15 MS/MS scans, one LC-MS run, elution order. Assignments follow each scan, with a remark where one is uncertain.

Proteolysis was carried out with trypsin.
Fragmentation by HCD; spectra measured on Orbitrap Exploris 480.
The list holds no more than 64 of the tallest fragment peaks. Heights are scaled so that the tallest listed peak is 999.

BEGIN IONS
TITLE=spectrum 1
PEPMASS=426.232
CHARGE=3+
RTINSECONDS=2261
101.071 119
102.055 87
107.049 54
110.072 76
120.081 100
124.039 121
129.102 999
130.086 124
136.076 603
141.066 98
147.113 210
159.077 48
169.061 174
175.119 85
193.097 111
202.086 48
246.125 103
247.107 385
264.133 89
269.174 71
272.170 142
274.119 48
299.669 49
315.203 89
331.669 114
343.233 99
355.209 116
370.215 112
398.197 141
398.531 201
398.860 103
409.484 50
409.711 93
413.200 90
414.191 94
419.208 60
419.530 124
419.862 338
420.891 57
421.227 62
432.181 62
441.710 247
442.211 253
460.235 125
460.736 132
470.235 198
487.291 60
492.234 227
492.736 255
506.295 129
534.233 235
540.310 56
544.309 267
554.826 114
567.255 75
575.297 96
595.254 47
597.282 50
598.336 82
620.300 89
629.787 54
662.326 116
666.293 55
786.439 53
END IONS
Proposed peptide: AN(-17.03)PPKEIGGSPVK
Posterior probability: 0.75
Interpreted peaks: 102.055 immonium E | 129.102 y1-H2O | 130.086 y1-NH3 | 141.066 a2 | 147.113 y1 | 169.061 b2 | 343.233 y3 | 370.215 y11(3+) | 487.291 y5 | 506.295 y10(2+) | 544.309 y6 | 554.826 y11(2+) | 620.300 b6 | 786.439 y8

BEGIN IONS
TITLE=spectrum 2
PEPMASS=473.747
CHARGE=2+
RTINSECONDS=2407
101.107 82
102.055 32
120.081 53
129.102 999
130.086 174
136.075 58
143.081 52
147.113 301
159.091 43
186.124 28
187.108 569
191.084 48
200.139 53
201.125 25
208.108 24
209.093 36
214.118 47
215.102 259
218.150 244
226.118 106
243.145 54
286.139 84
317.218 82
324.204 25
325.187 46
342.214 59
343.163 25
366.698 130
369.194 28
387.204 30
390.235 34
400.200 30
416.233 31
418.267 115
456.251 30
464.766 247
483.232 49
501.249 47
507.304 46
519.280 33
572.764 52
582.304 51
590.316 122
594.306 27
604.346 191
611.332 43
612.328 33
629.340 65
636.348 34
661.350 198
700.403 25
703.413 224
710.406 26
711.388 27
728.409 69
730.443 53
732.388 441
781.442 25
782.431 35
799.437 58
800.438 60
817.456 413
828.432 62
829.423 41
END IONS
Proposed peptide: DVAAAEKDK
Posterior probability: 0.99
Interpreted peaks: 101.107 immonium K | 102.055 immonium E | 129.102 y1-H2O | 130.086 y1-NH3 | 147.113 y1 | 187.108 a2 | 214.118 AAA internal | 215.102 b2 | 286.139 b3 | 343.163 AAAE internal | 366.698 y7(2+) | 390.235 y3 | 416.233 y8(2+) | 519.280 y4 | 590.316 y5 | 661.350 y6 | 732.388 y7

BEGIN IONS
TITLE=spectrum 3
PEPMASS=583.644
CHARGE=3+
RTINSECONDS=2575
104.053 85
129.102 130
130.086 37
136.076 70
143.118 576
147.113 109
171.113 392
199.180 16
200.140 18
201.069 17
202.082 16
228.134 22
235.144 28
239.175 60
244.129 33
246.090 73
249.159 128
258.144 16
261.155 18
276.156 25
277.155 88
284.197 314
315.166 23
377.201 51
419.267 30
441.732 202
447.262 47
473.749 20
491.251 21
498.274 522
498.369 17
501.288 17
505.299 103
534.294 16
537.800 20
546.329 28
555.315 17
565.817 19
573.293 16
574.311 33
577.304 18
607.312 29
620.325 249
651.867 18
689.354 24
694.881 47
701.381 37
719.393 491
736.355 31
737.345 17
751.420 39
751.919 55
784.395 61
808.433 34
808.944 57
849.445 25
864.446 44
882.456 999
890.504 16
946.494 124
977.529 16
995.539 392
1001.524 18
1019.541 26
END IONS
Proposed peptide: MNLSNLKPAEGSTKTR isolated at M+2
Posterior probability: 0.65
Interpreted peaks: 104.053 immonium M | 246.090 b2 | 473.749 y9(2+) | 537.800 y10(2+) | 577.304 p-NH3(3+) | 694.881 y13(2+) | 751.420 y14(2+) | 751.919 y14(2+) 13C | 784.395 b7-NH3 | 808.433 y15(2+) | 849.445 y8 | 946.494 y9

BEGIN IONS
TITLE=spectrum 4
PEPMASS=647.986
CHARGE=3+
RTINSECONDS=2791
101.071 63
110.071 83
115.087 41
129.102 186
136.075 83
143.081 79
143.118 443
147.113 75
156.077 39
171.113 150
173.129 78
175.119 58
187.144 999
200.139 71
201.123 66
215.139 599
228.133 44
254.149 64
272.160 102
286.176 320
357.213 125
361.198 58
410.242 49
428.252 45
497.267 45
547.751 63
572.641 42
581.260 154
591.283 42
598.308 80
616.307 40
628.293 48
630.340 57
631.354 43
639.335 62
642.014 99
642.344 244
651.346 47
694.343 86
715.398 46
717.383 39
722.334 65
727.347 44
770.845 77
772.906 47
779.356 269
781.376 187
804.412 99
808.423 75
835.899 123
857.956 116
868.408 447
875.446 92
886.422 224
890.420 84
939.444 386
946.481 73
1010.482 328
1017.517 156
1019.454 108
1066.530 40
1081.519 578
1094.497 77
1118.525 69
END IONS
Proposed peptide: GITINTSHVEYETANRH
Posterior probability: 0.99
Interpreted peaks: 110.071 immonium H | 136.075 immonium Y | 143.118 a2 | 156.077 y1 | 171.113 b2 | 254.149 b3-H2O | 272.160 b3 | 591.283 y15(3+) | 598.308 y5 | 628.293 y10(2+) | 722.334 y12(2+) | 727.347 y6 | 770.845 y13-NH3(2+) | 779.356 y13(2+) | 835.899 y14(2+) | 886.422 y15(2+) | 890.420 y7 | 1019.454 y8 | 1118.525 y9

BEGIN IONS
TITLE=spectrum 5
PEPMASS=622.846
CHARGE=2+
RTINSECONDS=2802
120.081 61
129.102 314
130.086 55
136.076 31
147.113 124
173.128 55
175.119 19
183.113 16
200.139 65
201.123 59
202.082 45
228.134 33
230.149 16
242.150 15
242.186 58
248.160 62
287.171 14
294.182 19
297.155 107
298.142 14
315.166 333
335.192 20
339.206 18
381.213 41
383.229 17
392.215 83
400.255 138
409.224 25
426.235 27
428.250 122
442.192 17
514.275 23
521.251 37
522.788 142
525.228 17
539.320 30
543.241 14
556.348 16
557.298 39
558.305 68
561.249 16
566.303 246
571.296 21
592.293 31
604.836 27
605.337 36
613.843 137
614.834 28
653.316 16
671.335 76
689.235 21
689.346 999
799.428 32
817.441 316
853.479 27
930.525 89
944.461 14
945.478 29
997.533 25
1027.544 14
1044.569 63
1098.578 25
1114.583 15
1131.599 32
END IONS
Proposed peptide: LSNLKPAEGSTK
Posterior probability: 0.99
Interpreted peaks: 129.102 y1-H2O | 130.086 y1-NH3 | 147.113 y1 | 173.128 a2 | 183.113 b2-H2O | 200.139 NL-CO internal | 201.123 b2 | 202.082 SN internal | 228.134 NL internal | 230.149 y2-H2O | 242.186 LK internal | 248.160 y2 | 287.171 a3 | 297.155 b3-H2O | 298.142 b3-NH3 | 315.166 b3 | 335.192 y3 | 392.215 y4 | 400.255 a4 | 409.224 y8(2+) | 426.235 KPAE internal | 428.250 b4 | 442.192 PAEGS internal | 514.275 y10-NH3(2+) | 521.251 y5 | 522.788 y10(2+) | 539.320 b5-NH3 | 543.241 PAEGST internal | 556.348 b5 | 557.298 y11-H2O(2+) | 566.303 y11(2+) | 592.293 y6 | 613.843 p-H2O(2+) | 671.335 y7-H2O | 689.346 y7 | 799.428 y8-H2O | 817.441 y8 | 853.479 b8 | 930.525 y9 | 997.533 b10 | 1027.544 y10-NH3 | 1044.569 y10 | 1098.578 b11 | 1114.583 y11-NH3 | 1131.599 y11

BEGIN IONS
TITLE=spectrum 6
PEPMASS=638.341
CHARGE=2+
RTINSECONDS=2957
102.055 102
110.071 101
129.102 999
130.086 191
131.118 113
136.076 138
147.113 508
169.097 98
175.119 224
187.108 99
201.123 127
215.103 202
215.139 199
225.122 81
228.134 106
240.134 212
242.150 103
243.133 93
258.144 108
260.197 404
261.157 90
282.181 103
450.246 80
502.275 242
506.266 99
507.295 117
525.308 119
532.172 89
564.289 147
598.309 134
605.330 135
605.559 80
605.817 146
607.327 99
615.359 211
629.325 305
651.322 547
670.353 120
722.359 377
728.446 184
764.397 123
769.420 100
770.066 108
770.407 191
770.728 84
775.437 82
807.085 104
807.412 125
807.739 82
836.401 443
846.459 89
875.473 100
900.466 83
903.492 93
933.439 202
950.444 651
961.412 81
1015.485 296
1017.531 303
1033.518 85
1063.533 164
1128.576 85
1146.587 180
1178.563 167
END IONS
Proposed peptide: KENGAAVVMDLK isolated at M+1
Posterior probability: 0.99
Interpreted peaks: 102.055 immonium E | 129.102 y1-H2O | 130.086 y1-NH3 | 147.113 y1 | 240.134 b2-H2O | 242.150 AAV internal | 258.144 b2 | 260.197 y2 | 506.266 y4 | 605.330 y5 | 629.325 p-NH3(2+) | 670.353 b7 | 769.420 b8 | 775.437 y7 | 846.459 y8 | 900.466 b9 | 903.492 y9 | 1015.485 b10 | 1017.531 y10 | 1128.576 b11 | 1146.587 y11

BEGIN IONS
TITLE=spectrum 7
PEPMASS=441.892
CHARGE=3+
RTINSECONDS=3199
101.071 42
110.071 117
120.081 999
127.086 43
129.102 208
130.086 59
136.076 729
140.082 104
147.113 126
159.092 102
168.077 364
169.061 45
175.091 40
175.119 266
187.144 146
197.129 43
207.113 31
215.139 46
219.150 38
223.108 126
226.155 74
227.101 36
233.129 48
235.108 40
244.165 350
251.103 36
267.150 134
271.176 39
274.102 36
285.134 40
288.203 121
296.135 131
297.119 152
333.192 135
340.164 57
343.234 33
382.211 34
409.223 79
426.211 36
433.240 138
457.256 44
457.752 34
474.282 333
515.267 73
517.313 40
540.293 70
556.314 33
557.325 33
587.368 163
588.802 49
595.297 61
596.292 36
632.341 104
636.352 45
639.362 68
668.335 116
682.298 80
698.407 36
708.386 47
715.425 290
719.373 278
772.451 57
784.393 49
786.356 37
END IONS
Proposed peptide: FFDN(+0.98)DVNKVPK
Posterior probability: 0.40
Next best: FFDNDVN(+0.98)KVPK (0.40)
Too few site-determining ions to place the modification firmly.
Interpreted peaks, assuming the first: 120.081 immonium F | 129.102 y1-H2O | 130.086 y1-NH3 | 147.113 y1 | 226.155 y2-H2O | 244.165 y2 | 267.150 a2 | 343.234 y3 | 457.752 y8(2+) | 515.267 y9(2+) | 588.802 y10(2+)

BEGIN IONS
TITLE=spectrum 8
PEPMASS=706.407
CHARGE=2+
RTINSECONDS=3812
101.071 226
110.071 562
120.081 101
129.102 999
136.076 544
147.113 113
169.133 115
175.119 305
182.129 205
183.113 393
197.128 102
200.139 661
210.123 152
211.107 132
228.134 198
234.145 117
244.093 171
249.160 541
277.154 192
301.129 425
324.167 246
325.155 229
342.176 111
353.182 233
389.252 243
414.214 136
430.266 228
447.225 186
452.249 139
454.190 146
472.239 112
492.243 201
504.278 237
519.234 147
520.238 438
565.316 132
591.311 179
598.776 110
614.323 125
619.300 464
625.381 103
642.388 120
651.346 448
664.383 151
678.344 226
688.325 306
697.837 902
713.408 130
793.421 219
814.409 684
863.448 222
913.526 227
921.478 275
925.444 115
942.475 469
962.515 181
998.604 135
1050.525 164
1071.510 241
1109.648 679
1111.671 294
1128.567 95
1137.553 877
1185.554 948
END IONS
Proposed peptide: YHINNIVKPVSK
Posterior probability: 0.65
Interpreted peaks: 110.071 immonium H | 129.102 y1-H2O | 136.076 immonium Y | 147.113 y1 | 234.145 y2 | 301.129 b2 | 414.214 b3 | 430.266 y4 | 998.604 y9

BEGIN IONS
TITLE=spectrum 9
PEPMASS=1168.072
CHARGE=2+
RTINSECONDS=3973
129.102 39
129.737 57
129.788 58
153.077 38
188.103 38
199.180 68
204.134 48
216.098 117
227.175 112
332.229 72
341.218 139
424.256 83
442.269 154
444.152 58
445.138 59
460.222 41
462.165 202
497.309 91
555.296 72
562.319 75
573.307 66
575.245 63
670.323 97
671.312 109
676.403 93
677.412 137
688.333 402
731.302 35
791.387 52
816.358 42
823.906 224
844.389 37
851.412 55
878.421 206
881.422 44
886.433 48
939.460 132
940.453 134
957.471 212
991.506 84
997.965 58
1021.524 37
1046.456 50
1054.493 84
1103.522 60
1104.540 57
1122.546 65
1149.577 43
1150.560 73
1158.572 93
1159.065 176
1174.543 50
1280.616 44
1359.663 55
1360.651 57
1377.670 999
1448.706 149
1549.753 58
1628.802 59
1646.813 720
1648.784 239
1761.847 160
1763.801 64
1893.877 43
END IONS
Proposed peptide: LLNTMDPTAPGTMISNDTEKGK isolated at M+1
Posterior probability: 0.99
Interpreted peaks: 129.102 y1-H2O | 188.103 NT-CO internal | 199.180 a2 | 204.134 y2 | 216.098 NT internal | 227.175 b2 | 332.229 y3 | 341.218 b3 | 424.256 b4-H2O | 442.269 b4 | 460.222 LNTM internal | 462.165 NTMD internal | 555.296 b5-H2O | 562.319 y5 | 573.307 b5 | 670.323 b6-H2O | 671.312 b6-NH3 | 688.333 b6 | 791.387 y7 | 823.906 y16(2+) | 878.421 y8 | 881.422 y17(2+) | 886.433 b8 | 939.460 b9-H2O | 940.453 b9-NH3 | 957.471 b9 | 991.506 y9 | 1054.493 y20(2+) | 1104.540 y10-H2O | 1122.546 y10 | 1158.572 p-H2O(2+) | 1159.065 p-NH3(2+) | 1280.616 y12 | 1359.663 y13-H2O | 1360.651 y13-NH3 | 1377.670 y13 | 1448.706 y14 | 1549.753 y15 | 1628.802 y16-H2O | 1646.813 y16 | 1761.847 y17

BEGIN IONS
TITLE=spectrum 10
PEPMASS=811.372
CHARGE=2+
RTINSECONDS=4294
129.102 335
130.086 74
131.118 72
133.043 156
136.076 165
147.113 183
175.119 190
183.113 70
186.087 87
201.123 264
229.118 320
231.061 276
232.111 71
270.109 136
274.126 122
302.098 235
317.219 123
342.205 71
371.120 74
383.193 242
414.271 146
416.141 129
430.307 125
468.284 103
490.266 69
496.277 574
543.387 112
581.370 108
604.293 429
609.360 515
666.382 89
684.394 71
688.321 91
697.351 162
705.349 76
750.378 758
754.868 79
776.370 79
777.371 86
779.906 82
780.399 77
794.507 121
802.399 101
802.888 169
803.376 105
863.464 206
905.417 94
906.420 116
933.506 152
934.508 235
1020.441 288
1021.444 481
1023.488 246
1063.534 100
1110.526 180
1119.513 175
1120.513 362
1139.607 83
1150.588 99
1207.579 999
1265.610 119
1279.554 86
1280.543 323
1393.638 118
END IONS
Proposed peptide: EVLC(+57.02)VDENDLQMR isolated at M+1
Posterior probability: 0.90
Interpreted peaks: 133.043 immonium C(cam) | 175.119 y1 | 201.123 a2 | 229.118 b2 | 342.205 b3 | 776.370 y6 | 777.371 y6 13C | 905.417 y7 | 906.420 y7 13C | 1020.441 y8 | 1021.444 y8 13C | 1119.513 y9 | 1120.513 y9 13C | 1279.554 y10

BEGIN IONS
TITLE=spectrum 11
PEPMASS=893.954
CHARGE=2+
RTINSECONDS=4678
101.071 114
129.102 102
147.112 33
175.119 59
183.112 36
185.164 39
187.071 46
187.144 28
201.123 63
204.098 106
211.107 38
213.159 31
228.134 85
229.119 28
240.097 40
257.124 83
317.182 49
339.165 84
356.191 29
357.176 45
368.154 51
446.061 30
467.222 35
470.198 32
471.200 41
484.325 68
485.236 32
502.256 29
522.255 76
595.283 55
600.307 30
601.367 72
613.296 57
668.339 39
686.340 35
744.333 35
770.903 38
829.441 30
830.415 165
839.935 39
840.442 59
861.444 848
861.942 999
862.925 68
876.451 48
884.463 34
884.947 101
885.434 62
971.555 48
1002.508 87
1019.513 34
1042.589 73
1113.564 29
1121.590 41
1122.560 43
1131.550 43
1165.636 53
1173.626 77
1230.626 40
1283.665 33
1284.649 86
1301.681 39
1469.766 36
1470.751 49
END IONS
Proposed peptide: EVQQQMAEQLKGVINA isolated at M+1
Posterior probability: 0.90
Interpreted peaks: 101.071 immonium Q | 187.071 y2-NH3 | 201.123 a2 | 204.098 y2 | 211.107 b2-H2O | 229.119 b2 | 317.182 y3 | 339.165 b3-H2O | 356.191 VQQ internal | 357.176 b3 | 467.222 b4-H2O | 485.236 b4 | 595.283 b5-H2O | 601.367 y6 | 613.296 b5 | 744.333 b6 | 770.903 y14-NH3(2+) | 839.935 b15-H2O(2+) | 840.442 b15-H2O(2+) 13C | 884.463 p-H2O(2+) | 884.947 p-NH3(2+) | 971.555 y9 | 1042.589 y10 | 1173.626 y11 | 1283.665 y12-H2O | 1284.649 y12-NH3 | 1301.681 y12

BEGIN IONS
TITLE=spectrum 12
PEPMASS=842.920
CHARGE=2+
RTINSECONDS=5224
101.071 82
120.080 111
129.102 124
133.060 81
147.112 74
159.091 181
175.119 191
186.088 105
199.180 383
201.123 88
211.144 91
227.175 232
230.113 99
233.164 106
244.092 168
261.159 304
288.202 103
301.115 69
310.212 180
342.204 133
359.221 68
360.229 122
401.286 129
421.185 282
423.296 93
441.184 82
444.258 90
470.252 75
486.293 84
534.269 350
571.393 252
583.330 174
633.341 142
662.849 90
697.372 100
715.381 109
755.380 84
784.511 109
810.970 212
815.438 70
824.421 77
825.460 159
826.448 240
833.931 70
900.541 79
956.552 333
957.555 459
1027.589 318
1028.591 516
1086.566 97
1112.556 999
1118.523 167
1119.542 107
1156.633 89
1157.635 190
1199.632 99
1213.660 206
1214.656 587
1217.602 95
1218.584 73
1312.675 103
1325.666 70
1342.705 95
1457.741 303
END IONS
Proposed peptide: ANWSLPAVEIEDSPR isolated at M+1
Posterior probability: 0.35
Interpreted peaks: 159.091 immonium W | 175.119 y1 | 186.088 b2 | 441.184 b4-H2O | 1112.556 y10 | 1312.675 y12

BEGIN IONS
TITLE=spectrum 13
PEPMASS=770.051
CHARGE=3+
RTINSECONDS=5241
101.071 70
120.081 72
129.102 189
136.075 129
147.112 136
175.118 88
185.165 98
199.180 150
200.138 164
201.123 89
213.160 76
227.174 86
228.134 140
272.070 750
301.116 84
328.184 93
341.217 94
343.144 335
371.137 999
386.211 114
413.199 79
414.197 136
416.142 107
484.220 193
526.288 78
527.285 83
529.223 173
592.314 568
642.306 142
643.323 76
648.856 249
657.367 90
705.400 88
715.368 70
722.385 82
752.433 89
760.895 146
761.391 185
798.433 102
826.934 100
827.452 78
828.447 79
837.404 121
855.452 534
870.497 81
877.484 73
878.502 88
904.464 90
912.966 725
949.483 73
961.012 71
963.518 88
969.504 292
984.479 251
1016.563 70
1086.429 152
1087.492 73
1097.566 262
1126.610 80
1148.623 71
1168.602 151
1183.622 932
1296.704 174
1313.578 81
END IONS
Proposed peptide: C(+57.02)Q(-17.03)VLDGGGEILPSEVPHFSRK
Posterior probability: 0.75
Interpreted peaks: 120.081 immonium F | 129.102 y1-H2O | 147.112 y1 | 185.165 VL-CO internal | 199.180 IL-CO internal | 213.160 VL internal | 227.174 IL internal | 272.070 b2 | 301.116 GGGE internal | 328.184 VLD internal | 343.144 a3 | 371.137 b3 | 386.211 y6(2+) | 484.220 b4 | 592.314 y10(2+) | 648.856 y11(2+) | 705.400 y12(2+) | 798.433 y14(2+) | 826.934 y15(2+) | 855.452 y16(2+) | 870.497 y7 | 904.464 y17-NH3(2+) | 912.966 y17(2+) | 969.504 y18(2+) | 1183.622 y10 | 1296.704 y11

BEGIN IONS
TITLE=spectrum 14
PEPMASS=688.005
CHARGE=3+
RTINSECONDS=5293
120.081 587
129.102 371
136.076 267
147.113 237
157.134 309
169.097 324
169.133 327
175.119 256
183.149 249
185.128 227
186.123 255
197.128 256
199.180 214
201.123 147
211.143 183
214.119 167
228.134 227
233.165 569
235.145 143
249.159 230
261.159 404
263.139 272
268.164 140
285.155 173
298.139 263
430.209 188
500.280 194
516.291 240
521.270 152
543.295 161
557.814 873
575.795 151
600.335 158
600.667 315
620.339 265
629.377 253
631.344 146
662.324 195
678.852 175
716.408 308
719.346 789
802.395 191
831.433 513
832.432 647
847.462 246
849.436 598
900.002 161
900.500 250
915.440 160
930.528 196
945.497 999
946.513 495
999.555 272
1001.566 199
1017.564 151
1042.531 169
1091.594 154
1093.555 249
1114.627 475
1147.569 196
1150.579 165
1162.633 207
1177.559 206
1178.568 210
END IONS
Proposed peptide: LYDPAEISDLNN(+0.98)SINNLR
Posterior probability: 0.80
Interpreted peaks: 136.076 immonium Y | 175.119 y1 | 249.159 a2 | 516.291 y4 | 521.270 y9-NH3(2+) | 629.377 y5 | 716.408 y6 | 802.395 b7 | 831.433 y7

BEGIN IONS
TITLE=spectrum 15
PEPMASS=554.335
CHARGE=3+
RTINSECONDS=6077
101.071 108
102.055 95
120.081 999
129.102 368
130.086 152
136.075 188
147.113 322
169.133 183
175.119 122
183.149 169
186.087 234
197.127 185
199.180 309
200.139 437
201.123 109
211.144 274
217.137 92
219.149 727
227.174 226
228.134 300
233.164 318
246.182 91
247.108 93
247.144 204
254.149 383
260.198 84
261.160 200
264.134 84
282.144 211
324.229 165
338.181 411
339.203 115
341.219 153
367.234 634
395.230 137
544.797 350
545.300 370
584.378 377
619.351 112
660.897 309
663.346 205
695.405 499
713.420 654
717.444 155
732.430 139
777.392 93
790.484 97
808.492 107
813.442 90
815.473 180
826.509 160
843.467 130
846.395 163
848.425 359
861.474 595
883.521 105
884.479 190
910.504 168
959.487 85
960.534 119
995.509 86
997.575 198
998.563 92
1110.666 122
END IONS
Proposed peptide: NLLPLIIAN(-17.03)GGVDKIK
Posterior probability: 0.70
Interpreted peaks: 129.102 y1-H2O | 130.086 y1-NH3 | 147.113 y1 | 200.139 a2 | 228.134 b2 | 260.198 y2 | 341.219 b3 | 584.378 y5-H2O | 660.897 y13(2+) | 717.444 y14(2+) | 813.442 y8 | 884.479 y9 | 997.575 y10 | 1110.666 y11